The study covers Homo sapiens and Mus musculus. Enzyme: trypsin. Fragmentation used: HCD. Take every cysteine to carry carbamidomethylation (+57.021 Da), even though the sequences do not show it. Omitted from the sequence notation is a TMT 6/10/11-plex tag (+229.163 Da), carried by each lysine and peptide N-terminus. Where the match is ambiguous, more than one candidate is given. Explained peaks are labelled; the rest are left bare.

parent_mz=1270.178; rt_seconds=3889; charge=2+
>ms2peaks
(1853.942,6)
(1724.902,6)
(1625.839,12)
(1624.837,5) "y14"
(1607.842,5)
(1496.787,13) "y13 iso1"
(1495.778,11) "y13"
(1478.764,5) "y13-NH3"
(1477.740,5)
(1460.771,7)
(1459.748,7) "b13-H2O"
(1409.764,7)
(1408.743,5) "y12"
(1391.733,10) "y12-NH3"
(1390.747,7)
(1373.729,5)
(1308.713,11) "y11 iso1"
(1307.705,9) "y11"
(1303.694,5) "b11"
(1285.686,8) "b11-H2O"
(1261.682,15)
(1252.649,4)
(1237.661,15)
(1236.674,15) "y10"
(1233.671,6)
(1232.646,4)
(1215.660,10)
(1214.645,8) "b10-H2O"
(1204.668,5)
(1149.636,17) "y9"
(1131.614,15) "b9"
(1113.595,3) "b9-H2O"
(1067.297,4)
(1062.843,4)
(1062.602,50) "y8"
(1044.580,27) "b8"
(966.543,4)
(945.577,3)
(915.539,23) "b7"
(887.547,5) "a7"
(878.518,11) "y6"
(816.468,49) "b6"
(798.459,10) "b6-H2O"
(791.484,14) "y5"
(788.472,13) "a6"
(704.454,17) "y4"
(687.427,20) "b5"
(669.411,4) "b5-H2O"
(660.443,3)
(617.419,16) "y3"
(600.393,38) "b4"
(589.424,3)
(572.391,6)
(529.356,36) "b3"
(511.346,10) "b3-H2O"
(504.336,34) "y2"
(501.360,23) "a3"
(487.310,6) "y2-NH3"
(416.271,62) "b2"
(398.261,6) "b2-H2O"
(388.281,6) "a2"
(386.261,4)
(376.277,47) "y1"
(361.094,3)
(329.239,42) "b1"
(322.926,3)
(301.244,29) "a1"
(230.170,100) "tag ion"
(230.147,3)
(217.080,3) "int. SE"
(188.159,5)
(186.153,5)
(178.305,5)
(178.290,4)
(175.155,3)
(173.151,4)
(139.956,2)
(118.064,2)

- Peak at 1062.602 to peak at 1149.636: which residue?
  Between the peaks lies a gap of 87.034, matching serine (S), for which the residue mass is 87.032.

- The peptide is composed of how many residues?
  Length: 21 residues.

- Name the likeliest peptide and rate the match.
    VSIASEVESTASSPSSSSLQK 99%

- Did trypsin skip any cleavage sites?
  None were missed.

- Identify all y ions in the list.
  y1, y2, y3, y4, y5, y6, y8, y9, y10, y11, y12, y13 and y14.

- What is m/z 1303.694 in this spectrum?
  The peak at m/z 1303.694 is assigned to b11, which represents the first 11 residues (VSIASEVESTA), charge 1+.